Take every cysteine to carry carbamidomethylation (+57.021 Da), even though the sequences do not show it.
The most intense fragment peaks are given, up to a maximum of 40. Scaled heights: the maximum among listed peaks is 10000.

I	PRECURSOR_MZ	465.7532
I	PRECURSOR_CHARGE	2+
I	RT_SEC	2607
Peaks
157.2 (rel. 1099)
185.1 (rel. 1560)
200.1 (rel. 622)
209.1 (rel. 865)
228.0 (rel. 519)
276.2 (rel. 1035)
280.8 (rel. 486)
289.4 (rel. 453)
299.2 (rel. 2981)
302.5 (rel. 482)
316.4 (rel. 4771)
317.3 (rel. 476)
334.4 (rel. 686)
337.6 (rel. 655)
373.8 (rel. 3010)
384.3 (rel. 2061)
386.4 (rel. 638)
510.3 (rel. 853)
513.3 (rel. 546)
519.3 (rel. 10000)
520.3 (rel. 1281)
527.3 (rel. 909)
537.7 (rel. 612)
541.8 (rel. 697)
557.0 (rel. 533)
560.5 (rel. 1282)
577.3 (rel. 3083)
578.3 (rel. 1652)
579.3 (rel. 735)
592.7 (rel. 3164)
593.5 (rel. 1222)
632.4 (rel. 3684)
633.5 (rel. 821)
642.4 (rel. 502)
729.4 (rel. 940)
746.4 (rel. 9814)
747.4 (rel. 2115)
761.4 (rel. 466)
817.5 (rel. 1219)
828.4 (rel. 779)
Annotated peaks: y2 +TR = 276.2, y4 +DQ = 519.3, y5 +L = 632.4, y6 +N = 746.4, y6 2+ = 373.8, y7 +A = 817.5, b2 +LA = 185.1, b3 +N = 299.2, b5 +LD = 527.3, y6-NH3 = 729.4, b5-NH3 = 510.3, a2 or y1-H2O = 157.2, y4 M+1 = 520.3, y5 M+1 = 633.5, y6 M+1 = 747.4
Leading candidate: LANLDQTR (prob. 0.99)
Modifications: none | Error: -1.3 ppm | Matched intensity: 60% | Cleavages seen: 6 of 7 | Protein's organism: Bdellovibrio bacteriovorus | Observed mass: 929.492 Da | Order not fixed by the main ion series: T7-R8

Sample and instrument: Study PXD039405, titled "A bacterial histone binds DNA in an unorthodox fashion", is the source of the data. The sample: organism: Bdellovibrio bacteriovorus; material: cells; extract: sucrose gradient top fraction (soluble cytosolic proteins); method: LTQ Orbitrap Velos, CID, 120 min stepped gradient. Proteolysis was carried out with trypsin. Precursor fragmentation: CID. Expect fragment mass errors of up to 0.5 m/z.